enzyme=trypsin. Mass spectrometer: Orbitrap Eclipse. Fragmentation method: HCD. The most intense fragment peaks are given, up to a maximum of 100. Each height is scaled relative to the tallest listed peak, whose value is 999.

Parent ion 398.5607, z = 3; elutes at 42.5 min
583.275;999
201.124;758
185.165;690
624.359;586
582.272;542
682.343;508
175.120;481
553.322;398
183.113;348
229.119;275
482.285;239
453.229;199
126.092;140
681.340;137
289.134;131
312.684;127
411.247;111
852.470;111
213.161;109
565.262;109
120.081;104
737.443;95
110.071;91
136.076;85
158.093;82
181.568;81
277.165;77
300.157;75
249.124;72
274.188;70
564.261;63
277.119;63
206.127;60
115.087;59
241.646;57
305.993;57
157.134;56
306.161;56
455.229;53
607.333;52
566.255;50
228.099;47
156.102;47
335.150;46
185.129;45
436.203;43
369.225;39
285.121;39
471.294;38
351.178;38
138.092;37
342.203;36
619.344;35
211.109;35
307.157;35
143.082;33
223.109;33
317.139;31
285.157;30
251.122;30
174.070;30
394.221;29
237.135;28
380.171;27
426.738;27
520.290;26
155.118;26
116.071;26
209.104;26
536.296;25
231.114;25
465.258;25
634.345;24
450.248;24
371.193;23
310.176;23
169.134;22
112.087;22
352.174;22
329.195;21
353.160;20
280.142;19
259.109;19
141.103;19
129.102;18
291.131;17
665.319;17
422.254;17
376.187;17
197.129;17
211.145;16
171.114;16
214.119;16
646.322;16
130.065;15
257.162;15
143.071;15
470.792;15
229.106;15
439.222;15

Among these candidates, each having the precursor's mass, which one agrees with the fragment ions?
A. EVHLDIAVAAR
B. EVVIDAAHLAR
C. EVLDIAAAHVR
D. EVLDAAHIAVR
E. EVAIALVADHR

C fits best.

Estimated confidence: confident
Fragment assignments:
ion	m/z
imm. H	110.071
imm. R-NH3	112.087
y1-NH3	158.093
y1	175.120
a2	201.124
y3^2	206.127
b2-H2O	211.109
AAA internal	214.119
b2	229.119
y4^2	241.646
y2-NH3	257.162
y2	274.188
y5^2	277.165
AAH internal	280.142
DIA internal	300.157
y6^2	312.684
b3	342.203
AAAH internal	351.178
y7^2	369.225
DIAA internal	371.193
y3-NH3	394.221
y3	411.247
y8^2	426.738
b4-H2O	439.222
y4-NH3	465.258
y4	482.285
y5-NH3	536.296
y5	553.322
y6-NH3	607.333
y6	624.359
y7	737.443
y8	852.470